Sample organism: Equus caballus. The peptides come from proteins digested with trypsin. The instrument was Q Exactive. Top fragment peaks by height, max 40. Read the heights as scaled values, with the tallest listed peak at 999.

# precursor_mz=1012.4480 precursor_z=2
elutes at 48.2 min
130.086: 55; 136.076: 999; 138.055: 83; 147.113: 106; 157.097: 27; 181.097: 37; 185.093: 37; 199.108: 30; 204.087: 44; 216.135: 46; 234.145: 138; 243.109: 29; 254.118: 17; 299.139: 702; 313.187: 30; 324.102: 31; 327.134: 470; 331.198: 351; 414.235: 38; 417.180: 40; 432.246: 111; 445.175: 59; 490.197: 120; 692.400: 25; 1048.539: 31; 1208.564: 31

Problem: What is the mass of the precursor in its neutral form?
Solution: That works out to 2022.881 Da: (m/z − 1.00728) × 2.

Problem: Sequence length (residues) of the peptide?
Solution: Residue count: 15.

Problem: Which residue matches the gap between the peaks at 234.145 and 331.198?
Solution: A residue mass of 97.053, that of proline (P), matches the observed gap of 97.053.

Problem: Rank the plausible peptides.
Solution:
* YYYYYC[+57.0215]NQNFLTPSK (secure, 99%)

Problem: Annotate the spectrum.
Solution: y1 147.113, y2 234.145, y3 331.198, y4 432.246, y6 692.400, y9 1048.539, y10 1208.564, b2 327.134, b3 490.197, y1-NH3 130.086, y2-H2O 216.135, y3-H2O 313.187, y4-H2O 414.235, a2 299.139, PS-CO internal 157.097, TP-H2O internal 181.097, PS internal 185.093, TP internal 199.108, NQ internal 243.109, YC[+57.0215] internal 324.102, imm. Y 136.076

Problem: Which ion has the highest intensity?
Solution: Ion: imm. Y. m/z: 136.076. Corresponds to the immonium ion of tyrosine.

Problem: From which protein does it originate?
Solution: Complement factor H (CFH, F7E3H8), residues 360 to 374.